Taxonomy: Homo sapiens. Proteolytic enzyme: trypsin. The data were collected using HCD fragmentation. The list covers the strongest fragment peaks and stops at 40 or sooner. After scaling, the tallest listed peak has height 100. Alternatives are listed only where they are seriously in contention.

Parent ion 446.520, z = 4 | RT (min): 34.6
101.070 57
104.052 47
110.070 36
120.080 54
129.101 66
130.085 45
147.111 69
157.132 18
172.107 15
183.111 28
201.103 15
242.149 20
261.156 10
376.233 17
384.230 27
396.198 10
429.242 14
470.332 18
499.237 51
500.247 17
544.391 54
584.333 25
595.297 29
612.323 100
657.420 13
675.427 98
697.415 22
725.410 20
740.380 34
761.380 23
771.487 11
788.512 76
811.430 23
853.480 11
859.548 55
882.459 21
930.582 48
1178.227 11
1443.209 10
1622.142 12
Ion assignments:
m/z 101.070: imm. Q
m/z 104.052: imm. M
m/z 129.101: y(1)-H2O
m/z 130.085: y(1)-NH3
m/z 147.111: y(1)
m/z 242.149: int(LQ)
m/z 384.230: b(3)
m/z 499.237: int(NRPM)
m/z 544.391: y(4)
m/z 584.333: a(5)
m/z 595.297: b(5)-NH3
m/z 612.323: b(5)
m/z 675.427: y(5)
m/z 697.415: a(6)
m/z 725.410: b(6)
m/z 771.487: y(6)-NH3
m/z 788.512: y(6)
m/z 859.548: y(7)
m/z 930.582: y(8)
Hits:
* INRPMLQAALMLRKK, 0.99
Modified residues: none
Formula: C78H143N25O18S2
Calculated monoisotopic mass: 1782.0484 Da
Share of listed intensity explained: 69%
Backbone bonds with an ion: 9 of 14
Order taken from the database: I1-R3, P4-M5, L12-K14